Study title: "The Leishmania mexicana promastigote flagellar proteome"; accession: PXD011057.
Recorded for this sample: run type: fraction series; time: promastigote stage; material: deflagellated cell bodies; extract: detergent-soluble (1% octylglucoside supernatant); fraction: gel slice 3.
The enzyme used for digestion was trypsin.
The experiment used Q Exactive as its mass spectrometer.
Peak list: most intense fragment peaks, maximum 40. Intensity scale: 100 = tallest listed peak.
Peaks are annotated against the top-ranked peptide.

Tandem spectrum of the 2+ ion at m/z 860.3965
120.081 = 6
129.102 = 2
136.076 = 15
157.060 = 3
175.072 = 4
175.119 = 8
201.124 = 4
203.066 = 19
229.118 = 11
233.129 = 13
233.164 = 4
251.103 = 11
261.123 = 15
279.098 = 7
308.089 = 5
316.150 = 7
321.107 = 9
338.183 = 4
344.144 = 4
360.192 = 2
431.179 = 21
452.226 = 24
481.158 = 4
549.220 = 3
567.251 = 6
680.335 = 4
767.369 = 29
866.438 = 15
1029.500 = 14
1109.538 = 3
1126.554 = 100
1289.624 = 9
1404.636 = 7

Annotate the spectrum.
  175.12 y1
  338.18 y2
  452.23 y3
  567.25 y4
  680.34 y5
  767.37 y6
  866.44 y7
  1029.50 y8
  1126.55 y9
  1289.62 y10
  1404.64 y11
  203.07 b2
  316.15 b3
  431.18 b4
  175.07 a2
  201.12 int(SL)
  229.12 int(DI)
  233.13 int(YP-CO)
  251.10 int(DY-CO)
  261.12 int(YP)
  279.10 int(DY)
  344.14 int(DID)
  360.19 int(PYV)
  136.08 immonium Y

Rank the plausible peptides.
SDIDYPYVSLDNYR (confidence 0.99)

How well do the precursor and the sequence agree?
Calculated m/z 860.3967 implies an error of -0.2 ppm.

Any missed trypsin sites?
No missed cleavages.

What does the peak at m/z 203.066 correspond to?
The peak at m/z 203.066 is b2: the first 2 residues (SD), charge 1+.

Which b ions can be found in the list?
b2, b3 and b4.